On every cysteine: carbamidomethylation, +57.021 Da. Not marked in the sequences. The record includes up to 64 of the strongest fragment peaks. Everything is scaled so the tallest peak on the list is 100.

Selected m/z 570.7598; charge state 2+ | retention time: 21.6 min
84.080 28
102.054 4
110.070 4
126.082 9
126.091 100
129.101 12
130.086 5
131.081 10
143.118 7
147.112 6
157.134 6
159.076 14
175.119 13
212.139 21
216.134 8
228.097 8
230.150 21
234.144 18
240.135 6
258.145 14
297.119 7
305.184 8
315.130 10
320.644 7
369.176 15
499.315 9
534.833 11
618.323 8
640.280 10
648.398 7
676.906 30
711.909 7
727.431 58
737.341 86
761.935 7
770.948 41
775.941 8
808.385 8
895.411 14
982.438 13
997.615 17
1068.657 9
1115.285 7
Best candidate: SASSAPSFACR
Conf.: 99%
Modifications: only the fixed ones | Formula: C46H73N15O17S | Explained intensity: 29% | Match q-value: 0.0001 | Protein match: Uncharacterized protein (TGME49_267650, S8EYV4) | Residues: 207-217 | Residues the ladder does not order: S1-A2, S7-C10
Fragment annotation: y1 at 175.119, y5 at 640.280, y5^2 at 320.644, y6 at 737.341, y6^2 at 369.176, y7 at 808.385, y8 at 895.411, y9 at 982.438, b2 at 159.076, b3-H2O at 228.097, b4-H2O at 315.130, a2 at 131.081

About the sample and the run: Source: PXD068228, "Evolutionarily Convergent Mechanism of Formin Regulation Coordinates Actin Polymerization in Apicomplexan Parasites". Sample from Toxoplasma gondii ME49. Conditions of this sample: strain: ME49; extract: in-gel tryptic digest. Protease for the digest: trypsin. The measurements were made on Orbitrap Eclipse.